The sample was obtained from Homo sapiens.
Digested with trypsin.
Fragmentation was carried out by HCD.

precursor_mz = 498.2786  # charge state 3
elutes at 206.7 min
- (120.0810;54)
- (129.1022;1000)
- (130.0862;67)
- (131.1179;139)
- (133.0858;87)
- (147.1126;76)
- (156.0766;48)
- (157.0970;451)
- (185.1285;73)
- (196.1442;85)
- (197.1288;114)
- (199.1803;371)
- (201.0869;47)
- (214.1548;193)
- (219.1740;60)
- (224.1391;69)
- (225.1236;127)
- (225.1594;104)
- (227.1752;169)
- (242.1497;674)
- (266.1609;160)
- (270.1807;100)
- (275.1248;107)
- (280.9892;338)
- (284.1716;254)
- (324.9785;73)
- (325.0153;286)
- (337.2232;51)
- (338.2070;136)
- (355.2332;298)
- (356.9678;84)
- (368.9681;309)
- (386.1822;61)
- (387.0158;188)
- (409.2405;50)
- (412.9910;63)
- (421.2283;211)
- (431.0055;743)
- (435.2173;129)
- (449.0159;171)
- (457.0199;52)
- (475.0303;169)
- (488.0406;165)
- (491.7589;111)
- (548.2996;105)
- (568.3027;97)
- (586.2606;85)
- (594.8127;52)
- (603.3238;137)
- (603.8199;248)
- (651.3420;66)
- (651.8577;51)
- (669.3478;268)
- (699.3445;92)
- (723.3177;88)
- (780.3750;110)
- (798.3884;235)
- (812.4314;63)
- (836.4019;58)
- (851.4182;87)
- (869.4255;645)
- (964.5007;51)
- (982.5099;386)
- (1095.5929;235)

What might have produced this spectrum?
(+43.01)-ILQLLAETFHHK [very strong]

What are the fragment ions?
{"y1 +K": 147.1126, "y2 +H": 284.1716, "y3 +H": 421.2283, "y4 +F": 568.3027, "y5 +T": 669.3478, "y6 +E": 798.3884, "y7 +A": 869.4255, "y7^2": 435.2173, "y8 +L": 982.5099, "y8^2": 491.7589, "y9 +L": 1095.5929, "y9^2": 548.2996, "b1 +(+43.01)-I": 157.0970, "b2 +L": 270.1807, "y1-NH3": 130.0862, "y2-H2O": 266.1609, "y5-H2O": 651.3420, "y6-H2O": 780.3750, "y7-H2O": 851.4182, "y8-H2O": 964.5007, "y10-H2O^2": 603.3238, "y10-NH3^2": 603.8199, "a1": 129.1022, "internal-LA": 185.1285, "internal-LL-CO": 199.1803, "internal-AE": 201.0869, "internal-LQ-CO": 214.1548, "internal-LL": 227.1752, "internal-LQ": 242.1497, "internal-HH": 275.1248, "internal-LQL": 355.2332, "internal-TFH": 386.1822, "F immonium": 120.0810}